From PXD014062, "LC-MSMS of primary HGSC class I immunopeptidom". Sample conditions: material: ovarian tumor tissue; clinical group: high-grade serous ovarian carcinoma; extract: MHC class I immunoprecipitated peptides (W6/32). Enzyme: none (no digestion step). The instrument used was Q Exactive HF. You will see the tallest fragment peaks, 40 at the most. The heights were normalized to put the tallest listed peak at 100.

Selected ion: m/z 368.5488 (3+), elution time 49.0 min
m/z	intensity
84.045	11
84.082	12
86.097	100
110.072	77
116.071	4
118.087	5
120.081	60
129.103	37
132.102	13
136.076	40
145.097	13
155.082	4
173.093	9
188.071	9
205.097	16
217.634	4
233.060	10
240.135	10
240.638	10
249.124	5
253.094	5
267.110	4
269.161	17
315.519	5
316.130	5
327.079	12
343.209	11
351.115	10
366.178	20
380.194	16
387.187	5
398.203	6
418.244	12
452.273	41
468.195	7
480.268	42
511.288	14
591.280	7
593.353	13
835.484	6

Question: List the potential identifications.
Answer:
#1 RVSHLIEHL | secure

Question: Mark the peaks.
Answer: {"imm. E-H2O": 84.045, "imm. L/I": 86.097, "imm. H": 110.072, "y1": 132.102, "b4^2": 240.638, "internal-EH": 267.110, "y2": 269.161, "b3": 343.209, "y3-H2O": 380.194, "y3": 398.203, "b7^2": 418.244, "a4": 452.273, "b4": 480.268, "y4": 511.288, "b5": 593.353, "b7": 835.484}

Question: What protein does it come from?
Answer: Zinc finger protein 181 (ZNF181, Q2M3W8), residues 332 to 340.